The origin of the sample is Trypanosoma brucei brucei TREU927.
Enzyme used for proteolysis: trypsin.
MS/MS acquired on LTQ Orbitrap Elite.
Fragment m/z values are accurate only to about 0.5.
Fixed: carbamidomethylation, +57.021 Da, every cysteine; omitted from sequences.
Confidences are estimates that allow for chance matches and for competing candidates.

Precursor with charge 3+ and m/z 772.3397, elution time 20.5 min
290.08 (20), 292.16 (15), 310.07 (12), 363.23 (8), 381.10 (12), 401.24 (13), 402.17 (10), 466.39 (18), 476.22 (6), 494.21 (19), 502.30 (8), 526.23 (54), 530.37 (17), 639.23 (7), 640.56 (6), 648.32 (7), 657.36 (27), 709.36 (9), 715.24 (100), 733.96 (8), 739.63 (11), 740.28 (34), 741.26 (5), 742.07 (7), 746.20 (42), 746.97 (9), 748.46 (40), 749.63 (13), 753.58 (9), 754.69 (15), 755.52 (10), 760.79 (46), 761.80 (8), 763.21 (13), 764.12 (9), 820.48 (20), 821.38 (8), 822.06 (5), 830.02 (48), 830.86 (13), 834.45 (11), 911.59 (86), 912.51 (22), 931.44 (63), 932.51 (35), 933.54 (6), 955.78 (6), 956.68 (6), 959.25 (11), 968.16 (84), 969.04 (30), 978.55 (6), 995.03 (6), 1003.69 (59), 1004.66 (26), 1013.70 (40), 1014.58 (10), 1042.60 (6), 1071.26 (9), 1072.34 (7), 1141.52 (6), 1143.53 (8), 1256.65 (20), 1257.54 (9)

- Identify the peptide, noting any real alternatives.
  GDHALYYGTYDKPSVQDDDR
Conf.: 0.90

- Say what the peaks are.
    290.08 y2+
  648.32 y5+
  931.44 y8+
  530.37 y9++
  748.46 y13++
  830.02 y14++
  911.59 y15++
  968.16 y16++
  1003.69 y17++
  715.24 y18+++
  753.58 y19+++
  310.07 b3+
  381.10 b4+
  494.21 b5+
  657.36 b6+
  820.48 b7+
  978.55 b9+
  1141.52 b10+
  1256.65 b11+
  1013.70 b18++
  1071.26 b19++
  502.30 y4-H2O+
  1042.60 y9-NH3+
  292.16 b3-H2O+
  363.23 b4-H2O+
  476.22 b5-H2O+
  639.23 b6-H2O+
  466.39 y8++ or a5+
  834.45 y7+ or b15++
  821.38 b7+ isotope
  932.51 y8+ isotope
  1257.54 b11+ isotope